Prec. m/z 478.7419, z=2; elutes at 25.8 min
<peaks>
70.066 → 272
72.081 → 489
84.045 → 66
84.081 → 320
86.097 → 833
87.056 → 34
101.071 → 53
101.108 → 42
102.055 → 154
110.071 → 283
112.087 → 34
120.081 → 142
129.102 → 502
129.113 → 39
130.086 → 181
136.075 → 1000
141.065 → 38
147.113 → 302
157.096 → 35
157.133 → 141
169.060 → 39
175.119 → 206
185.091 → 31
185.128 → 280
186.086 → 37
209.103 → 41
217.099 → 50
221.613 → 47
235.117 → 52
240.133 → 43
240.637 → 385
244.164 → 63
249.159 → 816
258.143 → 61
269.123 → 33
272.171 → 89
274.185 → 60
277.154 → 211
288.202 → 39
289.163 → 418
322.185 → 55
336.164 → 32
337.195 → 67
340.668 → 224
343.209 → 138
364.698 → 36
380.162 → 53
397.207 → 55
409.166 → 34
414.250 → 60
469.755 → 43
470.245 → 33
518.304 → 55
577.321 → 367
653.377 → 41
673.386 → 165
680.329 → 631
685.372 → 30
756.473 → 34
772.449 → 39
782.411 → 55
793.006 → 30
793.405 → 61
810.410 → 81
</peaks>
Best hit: YICPHAPR (confident, 99%)
Modifications: none
Elemental formula: C43H65N13O10S
Matched intensity: 61%
Cleavages seen: 7 of 7
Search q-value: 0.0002
Source protein: Acyl-protein thioesterase 2 (LYPLA2, O95372)
Location: 54-61
Taxon: Homo sapiens
Neutral mass: 955.469 Da
Residues whose order the peaks leave open: none
Assigned peaks: 175.12 = y1+, 272.17 = y2+, 343.21 = y3+, 240.64 = y4++, 577.32 = y5+, 289.16 = y5++, 680.33 = y6+, 340.67 = y6++, 793.41 = y7+, 397.21 = y7++, 277.15 = b2+, 380.16 = b3+, 249.16 = a2+, 209.10 = internal HA, 217.10 = internal IC, 235.12 = internal PH, 409.17 = internal CPHA, 70.07 = imm. P, 86.10 = imm. L/I, 110.07 = imm. H, 112.09 = imm. R-NH3, 129.11 = imm. R, 136.08 = imm. Y

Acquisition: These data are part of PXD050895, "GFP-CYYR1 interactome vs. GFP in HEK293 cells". Derived from Homo sapiens. Recorded for this sample: strain: HEK293; material: cell lysate; extract: GFP-Trap affinity pull-down. The proteins had been digested by trypsin. Instrument used: Q Exactive HF-X. Fragmentation used: HCD.